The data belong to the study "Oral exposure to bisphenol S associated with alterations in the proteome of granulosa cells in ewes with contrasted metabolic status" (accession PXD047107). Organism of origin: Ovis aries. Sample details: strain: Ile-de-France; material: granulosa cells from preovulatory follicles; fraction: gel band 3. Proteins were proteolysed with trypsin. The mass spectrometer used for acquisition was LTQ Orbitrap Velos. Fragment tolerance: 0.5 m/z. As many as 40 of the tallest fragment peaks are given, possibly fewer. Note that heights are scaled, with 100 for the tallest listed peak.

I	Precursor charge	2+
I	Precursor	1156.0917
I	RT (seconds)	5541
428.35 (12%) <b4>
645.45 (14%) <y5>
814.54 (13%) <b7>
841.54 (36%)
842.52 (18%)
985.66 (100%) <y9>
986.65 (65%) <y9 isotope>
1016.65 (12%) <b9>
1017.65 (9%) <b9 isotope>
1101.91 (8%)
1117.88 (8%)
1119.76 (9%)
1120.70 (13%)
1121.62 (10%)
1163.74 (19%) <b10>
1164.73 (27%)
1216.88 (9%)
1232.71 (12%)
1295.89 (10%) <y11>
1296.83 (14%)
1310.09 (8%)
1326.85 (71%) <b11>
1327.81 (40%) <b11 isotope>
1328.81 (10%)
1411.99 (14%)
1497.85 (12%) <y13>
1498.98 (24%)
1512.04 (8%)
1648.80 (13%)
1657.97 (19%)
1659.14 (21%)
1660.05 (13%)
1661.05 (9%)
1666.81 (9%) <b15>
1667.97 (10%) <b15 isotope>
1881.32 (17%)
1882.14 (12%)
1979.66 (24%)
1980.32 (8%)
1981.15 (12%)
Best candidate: (+57.02)-ATVVC(+57.02)LISDFYPGSVNVVWK (35%)
Observed mass: 2310.169 Da